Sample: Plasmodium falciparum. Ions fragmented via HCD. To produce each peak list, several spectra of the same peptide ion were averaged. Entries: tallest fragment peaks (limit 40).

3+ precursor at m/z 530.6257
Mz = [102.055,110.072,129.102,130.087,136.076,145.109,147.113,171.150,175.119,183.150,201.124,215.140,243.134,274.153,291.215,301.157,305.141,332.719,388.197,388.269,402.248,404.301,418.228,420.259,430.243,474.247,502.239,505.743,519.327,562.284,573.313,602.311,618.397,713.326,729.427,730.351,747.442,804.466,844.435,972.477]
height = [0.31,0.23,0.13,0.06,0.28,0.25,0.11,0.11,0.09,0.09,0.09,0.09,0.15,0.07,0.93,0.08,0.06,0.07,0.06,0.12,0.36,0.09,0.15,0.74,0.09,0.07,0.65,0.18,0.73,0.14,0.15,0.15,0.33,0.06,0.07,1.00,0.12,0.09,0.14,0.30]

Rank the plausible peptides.
[iTRAQ4plex]-ENNVELEVVEK[iTRAQ4plex]
Est. probability: 99%

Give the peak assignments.
291.215 = y(1), 420.259 = y(2), 519.327 = y(3), 618.397 = y(4), 747.442 = y(5), 274.153 = b(1), 388.197 = b(2), 502.239 = b(3), 730.351 = b(5), 972.477 = b(7), 402.248 = y(2)-H2O, 729.427 = y(5)-H2O, 713.326 = b(5)-NH3, 474.247 = a(3), 215.140 = int. EL-CO, 243.134 = int. EL, 102.055 = E immonium, 145.109 = cleaved tag

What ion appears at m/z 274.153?
That peak, m/z 274.153, is b(1): the first residue (E), charge 1+.